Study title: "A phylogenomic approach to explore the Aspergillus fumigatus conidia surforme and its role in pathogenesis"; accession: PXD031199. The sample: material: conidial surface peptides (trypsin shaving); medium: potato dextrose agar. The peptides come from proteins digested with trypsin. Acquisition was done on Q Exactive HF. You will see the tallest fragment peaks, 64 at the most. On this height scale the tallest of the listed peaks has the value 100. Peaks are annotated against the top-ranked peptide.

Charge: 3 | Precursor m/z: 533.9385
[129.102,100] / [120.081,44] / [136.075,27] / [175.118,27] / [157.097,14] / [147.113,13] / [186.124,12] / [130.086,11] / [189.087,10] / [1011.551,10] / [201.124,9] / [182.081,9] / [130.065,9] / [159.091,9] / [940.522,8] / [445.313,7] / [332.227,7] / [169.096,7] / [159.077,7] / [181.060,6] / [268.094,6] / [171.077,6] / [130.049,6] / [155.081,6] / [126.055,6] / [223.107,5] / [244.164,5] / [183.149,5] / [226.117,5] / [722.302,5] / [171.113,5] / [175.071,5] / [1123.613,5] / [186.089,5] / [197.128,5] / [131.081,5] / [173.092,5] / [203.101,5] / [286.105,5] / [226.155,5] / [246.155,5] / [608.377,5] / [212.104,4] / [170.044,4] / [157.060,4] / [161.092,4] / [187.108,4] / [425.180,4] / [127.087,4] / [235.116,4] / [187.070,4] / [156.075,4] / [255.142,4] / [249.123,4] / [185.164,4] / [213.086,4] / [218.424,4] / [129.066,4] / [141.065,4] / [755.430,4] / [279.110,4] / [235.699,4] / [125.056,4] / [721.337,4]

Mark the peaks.
147.11	y1
332.23	y3
445.31	y4
608.38	y5
940.52	y8
1011.55	y9
157.10	b2
130.09	y1-NH3
129.10	a2
161.09	internal ST-CO
171.08	internal ST-H2O
171.11	internal LG
186.09	internal AN
186.12	internal GK
189.09	internal ST
425.18	internal NFY
120.08	immonium F
136.08	immonium Y

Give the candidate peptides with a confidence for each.
GVDSTEAANFYLGKK (0.99)

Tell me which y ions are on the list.
y1, y3, y4, y5, y8 and y9.

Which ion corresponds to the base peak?
mz=129.102; ion=a2; description=the first 2 residues (GV), charge 1+, minus CO